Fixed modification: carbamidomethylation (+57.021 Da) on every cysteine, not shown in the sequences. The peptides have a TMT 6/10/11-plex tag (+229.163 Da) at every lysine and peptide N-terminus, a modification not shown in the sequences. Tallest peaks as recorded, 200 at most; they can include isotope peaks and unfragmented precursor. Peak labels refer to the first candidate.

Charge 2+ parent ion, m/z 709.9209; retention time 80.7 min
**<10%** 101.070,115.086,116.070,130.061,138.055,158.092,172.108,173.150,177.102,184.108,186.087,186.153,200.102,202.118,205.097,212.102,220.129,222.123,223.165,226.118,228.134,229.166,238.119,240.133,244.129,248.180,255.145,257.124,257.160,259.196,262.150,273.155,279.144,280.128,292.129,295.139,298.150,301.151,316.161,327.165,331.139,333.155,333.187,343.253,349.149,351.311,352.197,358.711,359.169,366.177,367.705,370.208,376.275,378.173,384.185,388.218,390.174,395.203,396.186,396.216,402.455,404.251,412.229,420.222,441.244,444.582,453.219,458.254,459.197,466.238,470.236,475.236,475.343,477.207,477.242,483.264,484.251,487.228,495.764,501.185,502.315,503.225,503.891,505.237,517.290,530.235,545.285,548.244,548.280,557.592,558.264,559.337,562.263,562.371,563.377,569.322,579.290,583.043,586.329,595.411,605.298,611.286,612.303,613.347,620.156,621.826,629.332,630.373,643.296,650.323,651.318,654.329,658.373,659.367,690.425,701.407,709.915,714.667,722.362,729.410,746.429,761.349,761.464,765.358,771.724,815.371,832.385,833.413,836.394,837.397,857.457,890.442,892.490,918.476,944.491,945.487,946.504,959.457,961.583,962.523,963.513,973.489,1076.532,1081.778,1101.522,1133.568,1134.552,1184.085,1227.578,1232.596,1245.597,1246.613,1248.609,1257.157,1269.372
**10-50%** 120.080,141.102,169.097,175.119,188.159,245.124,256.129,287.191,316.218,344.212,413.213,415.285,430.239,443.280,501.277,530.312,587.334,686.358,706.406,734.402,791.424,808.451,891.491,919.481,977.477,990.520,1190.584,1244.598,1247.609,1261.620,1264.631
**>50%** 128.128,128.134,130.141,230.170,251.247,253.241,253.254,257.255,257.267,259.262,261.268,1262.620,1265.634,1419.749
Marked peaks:
- immonium Q, 101.070
- reporter, 128.128
- reporter, 128.134
- reporter, 130.141
- cleaved tag, 230.170
- a1+, 316.218
- b1+, 344.212
- y1+, 376.275
- b2+, 458.254
- y2+, 475.343
- a3+, 517.290
- b3+, 545.285
- y3+, 562.371
- y3+ iso1, 563.377
- a4+, 630.373
- b4+, 658.373
- y4+, 690.425
- precursor-NH3++, 701.407
- precursor++, 709.915
- b5+, 729.410
- y5+, 761.464
- b6+, 857.457
- b7+, 944.491
- y7+, 961.583
Likeliest peptide: NNSLAQSVK (90%)
Modified residues: only the fixed ones; Elemental formula: C55[13C]8H109N15[15N]2O19; Calculated mass: 1417.8295 Da; Mass error: -1.6 ppm; Explained intensity: 16%; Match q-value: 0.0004; Organism: Mytilus galloprovincialis; Neutral mass: 1417.827 Da

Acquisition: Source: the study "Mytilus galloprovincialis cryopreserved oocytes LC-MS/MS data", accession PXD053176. The analysed material came from Mytilus galloprovincialis. Recorded for this sample: material: oocytes; multiplexed conditions: seawater control, DMSO 1.5 M, ethylene glycol 1.5 M, each cryoprotectant with flash freezing or monitored slow freezing; fraction: 5. Digestion protease: trypsin. Source instrument: LTQ Orbitrap Elite.